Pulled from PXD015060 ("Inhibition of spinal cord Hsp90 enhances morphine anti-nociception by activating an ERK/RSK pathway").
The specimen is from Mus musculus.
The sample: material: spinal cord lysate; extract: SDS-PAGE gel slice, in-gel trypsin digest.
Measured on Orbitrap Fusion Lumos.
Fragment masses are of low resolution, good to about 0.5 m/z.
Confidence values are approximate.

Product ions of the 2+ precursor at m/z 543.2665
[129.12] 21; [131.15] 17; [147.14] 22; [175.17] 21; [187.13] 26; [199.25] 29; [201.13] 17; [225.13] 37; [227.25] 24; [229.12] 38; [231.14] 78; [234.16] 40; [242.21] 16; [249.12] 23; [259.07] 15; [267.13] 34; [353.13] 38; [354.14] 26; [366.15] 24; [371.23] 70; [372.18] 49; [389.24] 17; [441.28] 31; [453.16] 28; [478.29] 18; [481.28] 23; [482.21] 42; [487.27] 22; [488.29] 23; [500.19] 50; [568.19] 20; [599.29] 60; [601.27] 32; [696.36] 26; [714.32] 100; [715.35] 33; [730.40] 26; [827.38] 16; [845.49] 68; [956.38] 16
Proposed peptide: [Ammonia-loss]-QFLDVEHSK
ID confidence: near certain, 99%
Formula: C49H72N12O16 | Monoisotopic mass: 1084.5189 Da | Error: -0.4 ppm | Matched intensity: 42% | Measured neutral mass: 1084.518 Da | Order taken from the database: Q1-F2
Annotation: y1-H2O at 129.12; y1 at 147.14; a2 at 231.14; y2 at 234.16; b2 at 259.07; y3 at 371.23; b4 at 487.27; y4 at 500.19; b5-H2O at 568.19; y5 at 599.29; y6-H2O at 696.36; y6 at 714.32; y7 at 827.38; y8-H2O at 956.38